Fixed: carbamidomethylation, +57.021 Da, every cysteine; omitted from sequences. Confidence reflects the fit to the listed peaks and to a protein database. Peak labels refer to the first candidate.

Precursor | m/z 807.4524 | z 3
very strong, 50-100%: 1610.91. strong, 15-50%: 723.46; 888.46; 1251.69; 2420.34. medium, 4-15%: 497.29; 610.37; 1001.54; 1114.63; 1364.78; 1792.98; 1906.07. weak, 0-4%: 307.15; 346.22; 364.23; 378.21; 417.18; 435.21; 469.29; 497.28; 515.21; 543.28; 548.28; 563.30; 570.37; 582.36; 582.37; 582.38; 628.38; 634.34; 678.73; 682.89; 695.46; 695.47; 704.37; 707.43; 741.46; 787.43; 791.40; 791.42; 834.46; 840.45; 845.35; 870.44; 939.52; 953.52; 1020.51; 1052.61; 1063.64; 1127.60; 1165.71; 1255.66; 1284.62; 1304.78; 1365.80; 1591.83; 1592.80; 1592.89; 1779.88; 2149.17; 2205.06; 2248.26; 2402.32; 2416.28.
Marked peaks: y5 (570.37); y6 (707.43); y8 (939.52); y9 (1052.61); y16²⁺ (840.45); y17 (1792.98); y18 (1906.07); y18²⁺ (953.52); y20 (2149.17); y21 (2248.26); b6 (628.38); b7 (741.46); b11²⁺ (543.28); b13 (1255.66); b5-H2O (497.28); p (2420.34)
Possible peptides:
  ATVDKILDDGGAVILMTHLGRPK (prob. 0.99)
PTMs: none
Elemental formula: C106H182N30O32S
Matched intensity: 18%
Cleavages seen: 11 of 22
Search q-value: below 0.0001
Protein match: Phosphoglycerate kinase (pgk, A0A3M7LE31)
Protein positions: 41-63
Order not fixed by the main ion series: A1-T2, D4-K5, D8-G11, A12-V13, M16-T17, L19-K23
Likely interfering peptide: FVLHLLPSGVLQCK, 2+, precursor 805.96. Ions: y2 (307.15); y3 (435.21); b4 (497.29); b5 (610.37); b6 (723.46); y7 (791.42); y8 (888.46); y9 (1001.54); b10 (1063.64); y10 (1114.63); y11 (1251.69); b12 (1304.78); y12 (1364.78)

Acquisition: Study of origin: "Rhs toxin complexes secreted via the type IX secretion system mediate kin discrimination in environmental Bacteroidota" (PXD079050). This sample is of Chryseobacterium nematophagum origin. Sample conditions: material: culture supernatant (secreted proteins); time: overnight culture; extract: TCA precipitation. Digested with trypsin. For these measurements the instrument was timsTOF HT.